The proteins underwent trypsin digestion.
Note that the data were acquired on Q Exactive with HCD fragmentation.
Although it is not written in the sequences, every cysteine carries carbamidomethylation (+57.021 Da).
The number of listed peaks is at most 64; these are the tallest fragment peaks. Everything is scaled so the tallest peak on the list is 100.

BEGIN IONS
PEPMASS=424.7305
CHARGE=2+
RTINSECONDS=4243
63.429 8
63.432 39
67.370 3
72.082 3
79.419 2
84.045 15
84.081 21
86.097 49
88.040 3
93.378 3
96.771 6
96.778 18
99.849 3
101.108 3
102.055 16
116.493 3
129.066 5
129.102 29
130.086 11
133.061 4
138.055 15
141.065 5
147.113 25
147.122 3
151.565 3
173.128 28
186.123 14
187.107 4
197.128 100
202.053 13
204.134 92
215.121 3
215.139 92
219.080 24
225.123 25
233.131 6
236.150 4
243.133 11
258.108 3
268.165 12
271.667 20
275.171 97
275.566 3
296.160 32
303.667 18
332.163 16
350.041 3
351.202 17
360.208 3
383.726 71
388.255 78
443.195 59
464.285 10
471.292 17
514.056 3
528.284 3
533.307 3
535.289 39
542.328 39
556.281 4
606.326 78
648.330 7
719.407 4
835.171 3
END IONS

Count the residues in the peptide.
8 residues long.

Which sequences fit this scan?
ELAM[Oxidation]IAGK
Assignment confidence: 99%

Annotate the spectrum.
84.045 -> E-H2O immonium, 84.081 -> K-NH3 immonium, 86.097 -> L/I immonium, 101.108 -> K immonium, 102.055 -> a1, 129.066 -> int(AG), 129.102 -> y1-H2O, 130.086 -> y1-NH3, 147.113 -> y1, 186.123 -> y2-H2O, 187.107 -> y2-NH3, 204.134 -> y2, 215.139 -> a2, 219.080 -> int(AM[Oxidation]), 225.123 -> b2-H2O, 243.133 -> b2, 271.667 -> y6-CH4SO++, 275.171 -> y3, 296.160 -> b3-H2O, 303.667 -> y6++, 332.163 -> int(LAM[Oxidation]), 360.208 -> y7++, 388.255 -> y4, 443.195 -> b4-H2O, 471.292 -> y5-CH4SO, 535.289 -> y5, 542.328 -> y6-CH4SO, 556.281 -> b5-H2O, 606.326 -> y6, 719.407 -> y7

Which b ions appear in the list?
b2.

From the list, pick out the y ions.
y1, y2, y3, y4, y5, y6 and y7.

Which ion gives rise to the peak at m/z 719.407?
m/z 719.407 is assigned as y7, that is, the last 7 residues (LAMIAGK), charge 1+.

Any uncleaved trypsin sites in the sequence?
Count: 0.